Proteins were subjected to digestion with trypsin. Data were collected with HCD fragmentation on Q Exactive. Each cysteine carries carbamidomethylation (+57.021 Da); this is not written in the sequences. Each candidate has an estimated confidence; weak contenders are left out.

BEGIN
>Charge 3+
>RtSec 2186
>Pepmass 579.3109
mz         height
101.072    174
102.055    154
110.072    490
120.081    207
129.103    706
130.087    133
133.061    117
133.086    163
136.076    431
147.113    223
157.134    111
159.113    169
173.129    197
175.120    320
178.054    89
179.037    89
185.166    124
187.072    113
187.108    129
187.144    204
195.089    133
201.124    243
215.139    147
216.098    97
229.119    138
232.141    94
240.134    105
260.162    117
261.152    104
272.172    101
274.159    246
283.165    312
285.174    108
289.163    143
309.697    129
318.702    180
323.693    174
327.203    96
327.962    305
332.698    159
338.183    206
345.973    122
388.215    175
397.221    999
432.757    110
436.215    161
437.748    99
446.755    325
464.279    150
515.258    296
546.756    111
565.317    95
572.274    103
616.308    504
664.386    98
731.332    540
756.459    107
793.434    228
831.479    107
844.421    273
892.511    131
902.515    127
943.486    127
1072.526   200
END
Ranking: {"RIGHTVEVLDTPENR": "confident"}
Mods: none; Monoisotopic mass: 1734.9013 Da; Precursor error: +5.5 ppm; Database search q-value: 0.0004; Order not shown by the fragments: R1-H4, P12-E13
Peak identities: imm(E) (102.055) | imm(H) (110.072) | internal TV-CO (173.129) | y1 (175.120) | internal GH (195.089) | internal TV (201.124) | internal VE (229.119) | b5-H2O(2+) (274.159) | b5(2+) (283.165) | y2 (289.163) | b6-H2O(2+) (323.693) | b6(2+) (332.698) | internal HTV (338.183) | b7-H2O(2+) (388.215) | b7(2+) (397.221) | b8-H2O(2+) (437.748) | b8(2+) (446.755) | b4 (464.279) | y4 (515.258) | b5 (565.317) | y5 (616.308) | b6 (664.386) | y6 (731.332) | b7 (793.434) | y7 (844.421) | b8 (892.511) | y8 (943.486) | y9 (1072.526)